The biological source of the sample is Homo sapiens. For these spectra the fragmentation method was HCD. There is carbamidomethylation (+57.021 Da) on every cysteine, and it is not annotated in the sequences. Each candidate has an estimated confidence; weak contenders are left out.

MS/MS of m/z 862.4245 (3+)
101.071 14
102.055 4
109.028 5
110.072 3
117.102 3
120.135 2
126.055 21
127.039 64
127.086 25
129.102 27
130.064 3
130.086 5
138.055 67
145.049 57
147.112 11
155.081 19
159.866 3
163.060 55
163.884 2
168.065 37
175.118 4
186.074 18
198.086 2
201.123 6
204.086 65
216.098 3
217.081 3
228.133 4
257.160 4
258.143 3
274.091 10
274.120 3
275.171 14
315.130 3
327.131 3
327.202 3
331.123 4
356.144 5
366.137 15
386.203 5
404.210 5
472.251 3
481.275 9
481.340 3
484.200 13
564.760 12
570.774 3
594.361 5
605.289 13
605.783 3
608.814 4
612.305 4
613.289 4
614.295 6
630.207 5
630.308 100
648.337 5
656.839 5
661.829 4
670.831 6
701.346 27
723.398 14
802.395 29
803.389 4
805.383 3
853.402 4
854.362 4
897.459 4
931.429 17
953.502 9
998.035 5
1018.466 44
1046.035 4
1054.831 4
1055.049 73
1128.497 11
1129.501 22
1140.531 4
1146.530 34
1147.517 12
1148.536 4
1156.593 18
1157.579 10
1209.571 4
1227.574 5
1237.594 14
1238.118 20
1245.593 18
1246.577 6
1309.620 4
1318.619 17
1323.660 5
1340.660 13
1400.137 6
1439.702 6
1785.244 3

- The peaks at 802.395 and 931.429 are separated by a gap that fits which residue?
  Gap of 129.034 observed, consistent with residue mass 129.043 for glutamate (E).

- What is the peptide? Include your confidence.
  GPPTKLESSQDSLVQSETAPEEQK 99%

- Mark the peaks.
  630.308 y5, 1018.466 y9, 1146.530 y10, 802.395 y7, 701.346 y6, 129.102 y1-H2O, 127.086 a2, 1129.501 y10-NH3, 155.081 b2, 1245.593 y11, 931.429 y8, 275.171 y2, 101.071 immonium Q, 723.398 b7, 605.289 b12-H2O 2+, 1340.660 b13, 484.200 internal-PEEQ, 1147.517 b22-NH3 2+, 564.760 y10-H2O 2+, 147.112 y1, 1128.497 y10-H2O, 481.275 b5, 614.295 b12 2+, 670.831 b13 2+, 201.123 internal-SL, 404.210 y3, 130.086 y1-NH3, 386.203 y3-H2O, 1227.574 b12, 356.144 internal-PEE, 594.361 b6, 1323.660 b13-NH3, 228.133 internal-VQ, 897.459 b9, 102.055 immonium E, 661.829 b13-H2O 2+, 1209.571 b12-H2O, 613.289 y5-NH3, 331.123 internal-SQD, 1140.531 b11, 612.305 y5-H2O, 257.160 y2-H2O, 216.098 internal-SQ, 570.774 b11 2+, 605.783 b12-NH3 2+, 258.143 y2-NH3, 217.081 internal-ES, 327.202 internal-PTK, 198.086 internal-SQ-H2O

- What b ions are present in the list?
  b2, b5, b6, b7, b9, b11, b12 and b13.

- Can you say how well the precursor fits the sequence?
  We calculate m/z 862.4241, so the error is +0.5 ppm.

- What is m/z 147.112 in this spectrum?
  Identity of m/z 147.112: y1 - the last residue (K), charge 1+.

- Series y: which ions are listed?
  y1, y2, y3, y5, y6, y7, y8, y9, y10 and y11.